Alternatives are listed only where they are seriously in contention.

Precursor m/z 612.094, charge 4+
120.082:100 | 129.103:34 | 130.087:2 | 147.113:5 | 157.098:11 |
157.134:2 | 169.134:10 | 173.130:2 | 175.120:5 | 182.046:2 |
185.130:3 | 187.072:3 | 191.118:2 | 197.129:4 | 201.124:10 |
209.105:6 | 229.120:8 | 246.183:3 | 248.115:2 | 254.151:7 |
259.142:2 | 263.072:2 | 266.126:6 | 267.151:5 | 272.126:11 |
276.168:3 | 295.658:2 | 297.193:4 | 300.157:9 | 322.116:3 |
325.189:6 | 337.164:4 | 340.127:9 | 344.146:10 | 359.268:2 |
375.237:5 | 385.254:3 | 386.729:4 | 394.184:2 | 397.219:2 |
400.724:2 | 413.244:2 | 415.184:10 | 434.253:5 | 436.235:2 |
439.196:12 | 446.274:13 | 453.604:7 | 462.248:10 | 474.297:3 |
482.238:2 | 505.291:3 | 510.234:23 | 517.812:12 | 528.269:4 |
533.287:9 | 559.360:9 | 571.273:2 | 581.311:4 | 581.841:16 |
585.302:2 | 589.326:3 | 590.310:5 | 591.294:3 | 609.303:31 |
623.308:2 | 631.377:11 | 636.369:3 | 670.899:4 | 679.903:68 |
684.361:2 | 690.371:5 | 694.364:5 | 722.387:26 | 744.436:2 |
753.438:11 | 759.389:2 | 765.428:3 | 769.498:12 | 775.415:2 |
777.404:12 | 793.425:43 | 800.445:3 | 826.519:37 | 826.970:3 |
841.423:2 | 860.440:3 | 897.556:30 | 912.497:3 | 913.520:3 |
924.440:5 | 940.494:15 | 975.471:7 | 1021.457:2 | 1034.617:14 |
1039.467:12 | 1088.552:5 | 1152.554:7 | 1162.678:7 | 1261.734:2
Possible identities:
1. DSHVAVLAFFPVGAHAGPLLAVTR: 0.99
Formula: C114H177N31O29 | Bonds covered: 19 of 23 | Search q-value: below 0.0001 | Order taken from the database: D1-H3, G13-A14, P18-L19
Fragment assignments:
175.120: y1
276.168: y2
375.237: y3
446.274: y4
559.360: y5
769.498: y7
385.254: y7(2+)
826.519: y8
897.556: y9
1034.617: y10
517.812: y10(2+)
1162.678: y12
581.841: y12(2+)
1261.734: y13
631.377: y13(2+)
679.903: y14(2+)
453.604: y14(3+)
753.438: y15(2+)
826.970: y16(2+)
340.127: b3
439.196: b4
510.234: b5
609.303: b6
722.387: b7
793.425: b8
397.219: b8(2+)
940.494: b9
259.142: y2-17
670.899: y14-18(2+)
744.436: y15-18(2+)
322.116: b3-18
591.294: b6-18
775.415: b8-18
482.238: a5
581.311: a6
765.428: a8
912.497: a9
129.103: int VG-28
157.098: int VG
157.134: int LA-28
169.134: int PV-28
173.130: int VT-28
185.130: int LA
197.129: int PV
201.124: int VT
209.105: int AH
254.151: int PVG
266.126: int GAH
325.189: int PVGA
337.164: int GAHA
462.248: int PVGAH
533.287: int PVGAHA
120.082: immonium F

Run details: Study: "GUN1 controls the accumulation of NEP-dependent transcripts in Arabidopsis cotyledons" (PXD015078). The material is from Arabidopsis thaliana. Soluble proteins from ground 6 DAS seedlings in HEPES buffer, short SDS-PAGE, in-gel trypsin digestion; nanoLC on a 40 cm C18 column, 60 min gradient, Q Exactive HF DDA (top 30). The proteins underwent trypsin digestion.